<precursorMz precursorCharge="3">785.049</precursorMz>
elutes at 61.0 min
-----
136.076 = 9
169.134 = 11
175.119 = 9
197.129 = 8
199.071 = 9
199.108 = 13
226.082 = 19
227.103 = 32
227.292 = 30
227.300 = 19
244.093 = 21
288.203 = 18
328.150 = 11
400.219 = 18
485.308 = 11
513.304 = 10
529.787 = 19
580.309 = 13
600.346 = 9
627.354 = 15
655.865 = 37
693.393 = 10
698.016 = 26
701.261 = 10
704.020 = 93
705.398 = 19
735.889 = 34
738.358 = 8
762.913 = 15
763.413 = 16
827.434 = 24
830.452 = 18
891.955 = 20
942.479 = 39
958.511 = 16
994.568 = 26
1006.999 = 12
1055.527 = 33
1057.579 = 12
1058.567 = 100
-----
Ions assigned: imm Y = 136.076, internal PV-CO = 169.134, y1 = 175.119, internal PV = 197.129, internal PE-CO = 199.108, b2-H2O = 226.082, internal PE = 227.103, b2 = 244.093, y2 = 288.203, internal PET = 328.150, y3-NH3 = 400.219, y4 = 580.309, y10^2 = 627.354, y11^2 = 655.865, y5 = 693.393, internal PETEED = 701.261, y18^3 = 704.020, y12^2 = 705.398, y13^2 = 762.913, y13^2+i = 763.413, y14^2 = 827.434, y6 = 830.452, y15^2 = 891.955, y16^2 = 942.479, y7 = 958.511, y17^2 = 1006.999, y18^2 = 1055.527, y8 = 1057.579
Assignment: ENPETEEDVGPVVQHIYELR
Probability: 0.99
Close rivals: -
Mods: none
Calculated monoisotopic mass: 2352.1234 Da
Backbone bonds with an ion: 16 of 19
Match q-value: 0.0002
Protein: Integrin alpha-V (ITGAV, P06756)
Protein's organism: Homo sapiens
Stretches of unproven order: E1-N2, P11-V12, Y17-E18

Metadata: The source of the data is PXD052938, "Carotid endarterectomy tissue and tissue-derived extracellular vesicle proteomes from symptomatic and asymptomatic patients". The sample is from Homo sapiens. Digested with trypsin. Setup: Orbitrap Exploris 480, HCD.